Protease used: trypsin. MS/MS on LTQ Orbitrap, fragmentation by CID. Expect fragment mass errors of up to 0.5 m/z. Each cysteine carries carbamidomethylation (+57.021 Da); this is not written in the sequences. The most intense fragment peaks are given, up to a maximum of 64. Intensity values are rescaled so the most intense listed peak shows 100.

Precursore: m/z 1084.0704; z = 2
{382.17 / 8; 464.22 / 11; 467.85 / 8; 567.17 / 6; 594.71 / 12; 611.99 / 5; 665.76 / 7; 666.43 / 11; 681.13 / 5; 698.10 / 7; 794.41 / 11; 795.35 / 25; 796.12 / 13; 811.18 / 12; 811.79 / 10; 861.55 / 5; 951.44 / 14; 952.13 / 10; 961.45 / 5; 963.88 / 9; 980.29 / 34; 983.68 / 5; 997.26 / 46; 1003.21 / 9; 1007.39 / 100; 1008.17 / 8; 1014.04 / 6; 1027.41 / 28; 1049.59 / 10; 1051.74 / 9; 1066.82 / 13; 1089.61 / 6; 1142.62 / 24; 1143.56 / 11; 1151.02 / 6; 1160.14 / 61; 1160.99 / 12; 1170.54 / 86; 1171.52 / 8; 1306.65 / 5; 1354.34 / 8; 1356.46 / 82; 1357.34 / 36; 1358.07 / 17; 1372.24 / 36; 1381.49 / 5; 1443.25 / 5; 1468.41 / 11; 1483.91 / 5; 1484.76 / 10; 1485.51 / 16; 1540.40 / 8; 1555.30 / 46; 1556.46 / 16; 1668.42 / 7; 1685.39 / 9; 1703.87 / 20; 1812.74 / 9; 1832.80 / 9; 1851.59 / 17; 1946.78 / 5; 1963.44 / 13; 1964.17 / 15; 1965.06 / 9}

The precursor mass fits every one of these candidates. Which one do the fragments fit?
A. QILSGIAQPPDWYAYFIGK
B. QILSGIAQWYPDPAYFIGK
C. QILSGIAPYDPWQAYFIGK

Pick B, QILSGIAQWYPDPAYFIGK. Matching b and y ions: 15 for A, 19 for B and 11 for C.

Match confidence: 99%
Annotated peaks:
1007.39 y9
1170.54 y10
1356.46 y11
997.26 b9
1555.30 y13
1357.34 y11 M+1
1372.24 b12
980.29 b9-NH3
795.35 y7
1142.62 b10-H2O
1703.87 b15
1556.46 y13 M+1
811.18 b8
794.41 b8-NH3
1143.56 b10-H2O M+1
464.22 y4
666.43 b7-NH3
1484.76 y12
1812.74 y16
1832.80 b16-H2O
963.88 y17++
1354.34 b12-H2O
1171.52 y10 M+1
1540.40 b14
698.10 y6
611.99 b6
681.13 y6-NH3
1946.78 b17-NH3